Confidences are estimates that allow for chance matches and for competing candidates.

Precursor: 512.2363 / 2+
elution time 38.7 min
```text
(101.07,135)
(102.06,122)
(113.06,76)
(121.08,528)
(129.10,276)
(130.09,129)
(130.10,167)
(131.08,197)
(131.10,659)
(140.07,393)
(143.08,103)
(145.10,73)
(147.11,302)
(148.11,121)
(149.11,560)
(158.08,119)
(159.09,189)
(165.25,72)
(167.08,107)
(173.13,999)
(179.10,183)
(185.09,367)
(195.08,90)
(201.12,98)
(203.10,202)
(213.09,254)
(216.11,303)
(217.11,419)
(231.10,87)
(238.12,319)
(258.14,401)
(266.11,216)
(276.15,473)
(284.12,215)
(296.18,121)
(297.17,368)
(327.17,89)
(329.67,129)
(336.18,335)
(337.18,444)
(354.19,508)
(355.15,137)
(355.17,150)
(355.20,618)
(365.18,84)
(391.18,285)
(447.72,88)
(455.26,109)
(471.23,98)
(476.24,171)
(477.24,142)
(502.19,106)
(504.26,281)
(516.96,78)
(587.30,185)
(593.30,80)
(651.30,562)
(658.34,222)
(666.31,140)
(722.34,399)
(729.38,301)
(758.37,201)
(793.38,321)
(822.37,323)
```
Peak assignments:
- 102.06: a1+
- 129.10: y1-H2O+
- 130.09: y1-NH3+
- 147.11: y1+
- 203.10: a2+
- 213.09: b2-H2O+
- 231.10: b2+
- 258.14: y2-H2O+
- 276.15: y2+
- 284.12: b3-H2O+
- 391.18: y3+
- 447.72: y8++
- 502.19: b5-H2O+
- 504.26: y4+
- 587.30: y5-CH4SO+
- 651.30: y5+
- 658.34: y6-CH4SO+
- 722.34: y6+
- 729.38: y7-CH4SO+
- 793.38: y7+
Matches:
* ETAAM[+15.9949]LDEK, probability 99%
Elemental formula: C41H70N10O18S; Backbone bonds with an ion: 8 of 8; Neutral mass: 1022.458 Da; Order taken from the database: none

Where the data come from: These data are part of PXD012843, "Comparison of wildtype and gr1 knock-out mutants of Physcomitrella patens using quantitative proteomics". The sample was sourced from Physcomitrium patens. Sample conditions: material: protonema; treatment: high light; time: 1 h; mixed genotypes: wild type background (plastid roGFP2 sensor line) and gr1 knockout. Cleaved with trypsin. MS2 spectra: HCD, acquired on Q Exactive.